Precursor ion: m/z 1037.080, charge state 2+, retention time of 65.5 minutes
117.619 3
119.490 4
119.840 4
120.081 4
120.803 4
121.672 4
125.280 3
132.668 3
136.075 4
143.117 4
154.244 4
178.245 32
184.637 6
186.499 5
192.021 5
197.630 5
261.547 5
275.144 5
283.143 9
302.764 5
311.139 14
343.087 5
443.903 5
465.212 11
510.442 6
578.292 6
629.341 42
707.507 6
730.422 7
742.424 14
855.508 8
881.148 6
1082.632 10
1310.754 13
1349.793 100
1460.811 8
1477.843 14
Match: YFATLQPGINIIIPFID[-18.0106]R
Confidence: 35%
Measured neutral mass: 2072.145 Da
Marked peaks:
m/z 1349.793: y12
m/z 629.341: y5
m/z 311.139: b2
m/z 742.424: y6
m/z 1477.843: y13
m/z 465.212: b4-H2O
m/z 1082.632: y9
m/z 283.143: a2
m/z 855.508: y7
m/z 730.422: y13-H2O²⁺
m/z 578.292: b5-H2O
m/z 120.081: imm. F
m/z 136.075: imm. Y

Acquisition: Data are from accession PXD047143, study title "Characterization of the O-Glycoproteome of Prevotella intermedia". Species: Prevotella intermedia ATCC 25611 = DSM 20706. Experimental condition: strain: ATCC 25611. Protein digestion was performed with trypsin. Mass spectrometer: Orbitrap Fusion Lumos.